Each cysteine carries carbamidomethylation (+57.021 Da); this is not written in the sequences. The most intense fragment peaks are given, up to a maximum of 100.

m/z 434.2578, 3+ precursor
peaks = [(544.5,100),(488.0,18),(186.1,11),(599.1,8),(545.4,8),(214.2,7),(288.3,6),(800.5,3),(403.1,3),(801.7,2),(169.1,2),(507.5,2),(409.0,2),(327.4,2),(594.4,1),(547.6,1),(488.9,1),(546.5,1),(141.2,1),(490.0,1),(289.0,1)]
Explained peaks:
  288.3 y(2)
  403.1 y(3)
  488.0 y(8) 2+
  544.5 y(9) 2+
  214.2 b(2)
  186.1 a(2)
Hits: {"NVILQTTKDLR": "high"}
PTMs: none
Elemental formula: C56H101N17O18
Monoisotopic mass: 1299.7510 Da
Matched intensity: 80%
Bonds covered: 4 of 10
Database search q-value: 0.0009
Neutral mass: 1299.752 Da
Order taken from the database: N1-V2, L4-K8, L10-R11

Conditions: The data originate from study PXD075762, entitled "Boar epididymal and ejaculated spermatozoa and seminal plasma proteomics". The sample is from Sus scrofa domesticus. Sample conditions: strain: Pietrain; material: ejaculated spermatozoa; health: mature fertile; fraction: gel band 3; extract: SDS extraction, SDS-PAGE in-gel tryptic digest. Cleaved with trypsin. How were the spectra acquired? On LTQ Orbitrap Velos, using CID. Expect fragment mass errors of up to 0.5 m/z.